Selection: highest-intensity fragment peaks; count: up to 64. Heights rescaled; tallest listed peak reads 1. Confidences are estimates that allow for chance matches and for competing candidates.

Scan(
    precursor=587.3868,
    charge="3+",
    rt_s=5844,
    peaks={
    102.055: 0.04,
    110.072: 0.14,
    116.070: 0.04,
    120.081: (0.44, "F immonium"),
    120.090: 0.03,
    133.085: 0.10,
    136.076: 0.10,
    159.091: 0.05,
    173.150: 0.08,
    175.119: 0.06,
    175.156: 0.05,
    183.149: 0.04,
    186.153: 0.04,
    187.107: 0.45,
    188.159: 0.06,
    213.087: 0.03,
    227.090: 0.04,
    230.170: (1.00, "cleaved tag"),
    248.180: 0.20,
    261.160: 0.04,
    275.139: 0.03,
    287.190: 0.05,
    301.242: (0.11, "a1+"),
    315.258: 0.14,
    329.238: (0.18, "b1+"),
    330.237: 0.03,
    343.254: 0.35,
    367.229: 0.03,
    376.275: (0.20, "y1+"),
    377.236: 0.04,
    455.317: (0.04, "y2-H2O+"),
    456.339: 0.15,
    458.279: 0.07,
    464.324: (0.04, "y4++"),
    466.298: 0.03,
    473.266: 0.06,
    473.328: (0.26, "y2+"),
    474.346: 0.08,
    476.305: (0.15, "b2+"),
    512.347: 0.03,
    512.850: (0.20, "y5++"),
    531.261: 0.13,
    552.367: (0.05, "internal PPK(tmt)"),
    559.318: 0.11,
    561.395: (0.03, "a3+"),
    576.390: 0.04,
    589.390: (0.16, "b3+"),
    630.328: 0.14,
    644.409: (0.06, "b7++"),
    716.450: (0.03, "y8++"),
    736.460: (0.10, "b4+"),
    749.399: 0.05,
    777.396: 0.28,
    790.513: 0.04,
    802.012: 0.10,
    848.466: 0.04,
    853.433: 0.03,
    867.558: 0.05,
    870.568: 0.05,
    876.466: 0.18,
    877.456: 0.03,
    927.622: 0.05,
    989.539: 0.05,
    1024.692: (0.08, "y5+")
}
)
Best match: (tmt)-VFIFPPK(tmt)PK(tmt) (99%)
Mods: a TMT 6/10/11-plex tag on the N-terminus, a TMT 6/10/11-plex tag on K7 and a TMT 6/10/11-plex tag on K9
Calculated mass: 1759.1369 Da
Precursor error: +1.0 ppm
Matched intensity: 44%
Observed mass: 1759.139 Da
Order not shown by the fragments: P6-K7

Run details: Taxon: Equus caballus. Saliva collected by Salivette; acetone precipitation, DTT reduction, iodoacetamide alkylation, trypsin digestion, TMT 6-plex labelling with pooled internal standard; nano-LC (UltiMate 3000 RSLCnano) with Q Exactive Plus MS/MS. Conditions of this sample: material: saliva; mixed conditions: acute abdominal disease and healthy horses with pooled internal standard. The proteins had been digested by trypsin. Spectra from Q Exactive Plus.